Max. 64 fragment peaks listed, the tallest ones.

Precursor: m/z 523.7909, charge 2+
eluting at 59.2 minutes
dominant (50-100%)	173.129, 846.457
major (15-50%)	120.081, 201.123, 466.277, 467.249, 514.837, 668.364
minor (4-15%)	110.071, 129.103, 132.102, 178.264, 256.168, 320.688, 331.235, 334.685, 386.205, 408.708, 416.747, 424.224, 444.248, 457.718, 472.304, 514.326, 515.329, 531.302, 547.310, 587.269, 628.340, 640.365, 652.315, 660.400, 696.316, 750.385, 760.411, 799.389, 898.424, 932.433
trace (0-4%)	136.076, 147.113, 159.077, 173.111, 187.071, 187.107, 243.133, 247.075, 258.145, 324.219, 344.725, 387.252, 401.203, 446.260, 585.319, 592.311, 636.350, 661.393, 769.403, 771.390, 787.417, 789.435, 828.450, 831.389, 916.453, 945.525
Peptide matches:
#1 TVGEITDALK (99%)
Precursor error: +1.6 ppm
Matched intensity: 45%
Bonds covered: 7 of 9
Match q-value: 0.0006
Source protein: Methylmalonyl-CoA mutase, mitochondrial (MMUT, P22033)
Residues: 561-570
Taxon: Homo sapiens
Assignments: 129.103 = y1-H2O, 147.113 = y1, 159.077 = int(GE-CO), 173.129 = a2, 187.071 = int(GE), 201.123 = b2, 243.133 = int(EI), 258.145 = b3, 331.235 = y3, 401.203 = int(GEIT), 446.260 = y4, 547.310 = y5, 789.435 = y7, 828.450 = y8-H2O, 846.457 = y8, 945.525 = y9

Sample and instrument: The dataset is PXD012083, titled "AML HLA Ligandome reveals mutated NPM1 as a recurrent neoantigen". The sample material stems from Homo sapiens. Experimental condition: clinical group: acute myeloid leukemia; extract: HLA-bound peptides (immunoprecipitation). Digestion enzyme: none used. Peptides were fragmented with HCD.